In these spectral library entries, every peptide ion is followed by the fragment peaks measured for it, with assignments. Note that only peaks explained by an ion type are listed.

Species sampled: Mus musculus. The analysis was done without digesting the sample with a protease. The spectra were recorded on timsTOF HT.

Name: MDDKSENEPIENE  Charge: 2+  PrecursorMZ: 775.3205
262.102, 24.1 = y2
373.137, 22.4 = y3-H2O
472.187, 8.9 = b4-H2O
490.197, 15.3 = b4
504.230, 9.6 = y4
523.710, 34.9 = b9++
571.743, 15.4 = b10-NH3++
577.227, 8.6 = b5
584.259, 23.4 = y5-NH3
601.284, 100.0 = y5
644.775, 9.9 = b11++
645.276, 11.3 = b11++ 13C
693.284, 9.4 = b12-NH3++
693.782, 15.6 = b12-NH3++ 13C
701.793, 11.5 = b12++
706.258, 10.3 = b6
709.808, 12.0 = y12++
730.332, 15.0 = y6
766.803, 34.9 = precursor-NH3++
844.374, 18.6 = y7
932.332, 15.8 = b8-NH3
949.356, 44.2 = b8
1159.500, 18.6 = b10
1288.547, 8.9 = b11
Certainty: 0.99

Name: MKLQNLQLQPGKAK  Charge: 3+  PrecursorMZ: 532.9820
250.665, 5.4 = y5++
354.213, 8.6 = internal PGKA
356.199, 3.9 = b3-NH3
420.227, 6.3 = b7-NH3++
428.741, 7.8 = b7++
484.259, 8.1 = b4-NH3
485.282, 5.6 = b8++
500.320, 100.0 = y5
527.306, 11.0 = precursor-NH3+++
527.641, 17.1 = precursor-NH3+++ 13C
548.832, 4.0 = y10++
549.316, 10.3 = b9++
598.302, 9.3 = b5-NH3
611.355, 19.7 = y6-NH3
612.864, 5.9 = y11++
615.334, 17.8 = b5
628.375, 30.3 = y6
669.400, 20.2 = y12++
728.414, 9.0 = b6
733.446, 9.1 = y13++
733.952, 10.8 = y13++ 13C
741.465, 34.5 = y7
839.451, 12.3 = b7-NH3
856.467, 33.5 = b7
969.555, 10.1 = b8
1097.609, 4.9 = b9
Certainty: 0.99

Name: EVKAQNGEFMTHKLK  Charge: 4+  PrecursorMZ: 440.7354
260.198, 15.4 = y2
313.702, 23.6 = y5++
355.186, 15.8 = b7-H2O++
370.280, 17.9 = y3-H2O
480.297, 21.5 = internal THKL
498.246, 17.8 = internal MTHK
507.343, 15.8 = y4-H2O
525.351, 19.9 = y4
537.281, 15.8 = y9-NH3++
538.297, 24.9 = b5-H2O
545.789, 29.8 = y9++
602.810, 30.4 = y10++
626.399, 100.0 = y5
757.444, 55.4 = y6
856.408, 12.0 = b8
904.503, 25.4 = y7
Certainty: 0.99

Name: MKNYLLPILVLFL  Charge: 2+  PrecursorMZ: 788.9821
279.172, 26.5 = y2
423.297, 38.8 = internal PILV
536.379, 46.3 = internal PILVL
543.823, 62.4 = b9++
593.359, 48.8 = b10++
604.411, 7.7 = y5
649.894, 13.6 = b11++
650.330, 28.4 = b5
735.425, 12.7 = a6
763.416, 100.0 = b6
814.542, 43.7 = y7
927.634, 12.7 = y8
973.549, 20.2 = b8
1086.641, 26.6 = b9
1185.716, 39.5 = b10
1298.781, 7.2 = b11
1300.787, 11.8 = y11-NH3
Certainty: 0.99